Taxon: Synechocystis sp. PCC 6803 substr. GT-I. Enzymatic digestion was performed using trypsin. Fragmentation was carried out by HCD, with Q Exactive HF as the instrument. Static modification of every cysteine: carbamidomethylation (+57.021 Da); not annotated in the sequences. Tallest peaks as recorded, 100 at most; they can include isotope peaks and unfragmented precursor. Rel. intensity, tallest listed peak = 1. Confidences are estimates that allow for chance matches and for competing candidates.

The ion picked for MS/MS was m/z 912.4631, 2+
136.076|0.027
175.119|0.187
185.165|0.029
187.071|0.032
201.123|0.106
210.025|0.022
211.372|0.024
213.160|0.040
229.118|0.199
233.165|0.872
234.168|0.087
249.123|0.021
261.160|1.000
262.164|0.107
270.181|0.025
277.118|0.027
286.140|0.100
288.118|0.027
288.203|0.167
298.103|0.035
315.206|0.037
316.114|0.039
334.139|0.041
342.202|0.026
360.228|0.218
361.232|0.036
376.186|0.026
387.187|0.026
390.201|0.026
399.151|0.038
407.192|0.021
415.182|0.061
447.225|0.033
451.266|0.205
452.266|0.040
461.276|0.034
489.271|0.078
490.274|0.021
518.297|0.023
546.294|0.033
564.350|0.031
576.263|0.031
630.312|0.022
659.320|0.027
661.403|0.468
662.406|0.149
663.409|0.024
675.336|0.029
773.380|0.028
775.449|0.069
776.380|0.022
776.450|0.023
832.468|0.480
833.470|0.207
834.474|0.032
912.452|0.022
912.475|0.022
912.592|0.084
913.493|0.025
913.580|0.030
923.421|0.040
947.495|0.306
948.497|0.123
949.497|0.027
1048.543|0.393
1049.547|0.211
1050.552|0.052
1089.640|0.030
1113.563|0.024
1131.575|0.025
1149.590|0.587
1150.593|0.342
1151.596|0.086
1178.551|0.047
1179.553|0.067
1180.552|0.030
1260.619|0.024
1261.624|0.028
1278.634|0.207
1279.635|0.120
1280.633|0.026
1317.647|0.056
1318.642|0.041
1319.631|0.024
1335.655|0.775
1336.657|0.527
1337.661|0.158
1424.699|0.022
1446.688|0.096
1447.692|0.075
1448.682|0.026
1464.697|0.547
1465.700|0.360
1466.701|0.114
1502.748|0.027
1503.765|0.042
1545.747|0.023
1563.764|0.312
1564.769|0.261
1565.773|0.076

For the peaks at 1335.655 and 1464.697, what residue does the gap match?
A difference of 129.042 is observed; it matches glutamate (E), residue mass 129.043.

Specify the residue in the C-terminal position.
Arginine, written R.

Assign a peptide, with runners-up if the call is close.
FIVEGETTDGNPLYIR, probability 99%

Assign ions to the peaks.
136.076 [imm. Y]; 175.119 [y1+]; 185.165 [int. IV-CO]; 187.071 [int. EG]; 201.123 [int. VE-CO]; 213.160 [int. IV]; 229.118 [int. VE]; 233.165 [a2+]; 234.168 [a2+ isotope]; 261.160 [b2+]; 262.164 [b2+ isotope]; 286.140 [int. VEG]; 288.118 [int. GET]; 288.203 [y2+]; 298.103 [int. EGE-H2O]; 316.114 [int. EGE]; 342.202 [int. IVE]; 360.228 [b3+]; 361.232 [b3+ isotope]; 415.182 [int. VEGE]; 451.266 [y3+]; 452.266 [y3+ isotope]; 461.276 [a4+]; 489.271 [b4+]; 490.274 [b4+ isotope]; 518.297 [a5+]; 546.294 [b5+]; 564.350 [y4+]; 659.320 [y12-H2O++]; 661.403 [y5+]; 662.406 [y5+ isotope]; 663.409 [y5+ 2nd isotope]; 675.336 [b6+]; 773.380 [y14-H2O++]; 775.449 [y6+]; 776.380 [b7+]; 776.450 [y6+ isotope]; 832.468 [y7+]; 833.470 [y7+ isotope]; 834.474 [y7+ 2nd isotope]; 947.495 [y8+]; 948.497 [y8+ isotope]; 949.497 [y8+ 2nd isotope]; 1048.543 [y9+]; 1049.547 [y9+ isotope]; 1050.552 [y9+ 2nd isotope]; 1131.575 [y10-H2O+]; 1149.590 [y10+]; 1150.593 [y10+ isotope]; 1151.596 [y10+ 2nd isotope]; 1260.619 [y11-H2O+]; 1261.624 [y11-H2O+ isotope]; 1278.634 [y11+]; 1279.635 [y11+ isotope]; 1280.633 [y11+ 2nd isotope]; 1317.647 [y12-H2O+]; 1318.642 [y12-H2O+ isotope]; 1335.655 [y12+]; 1336.657 [y12+ isotope]; 1337.661 [y12+ 2nd isotope]; 1446.688 [y13-H2O+]; 1447.692 [y13-H2O+ isotope]; 1448.682 [y13-H2O+ 2nd isotope]; 1464.697 [y13+]; 1465.700 [y13+ isotope]; 1466.701 [y13+ 2nd isotope]; 1545.747 [y14-H2O+]; 1563.764 [y14+]; 1564.769 [y14+ isotope]; 1565.773 [y14+ 2nd isotope]

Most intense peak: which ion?
m/z 261.160 is identified as b2+, representing the first 2 residues (FI), charge 1+.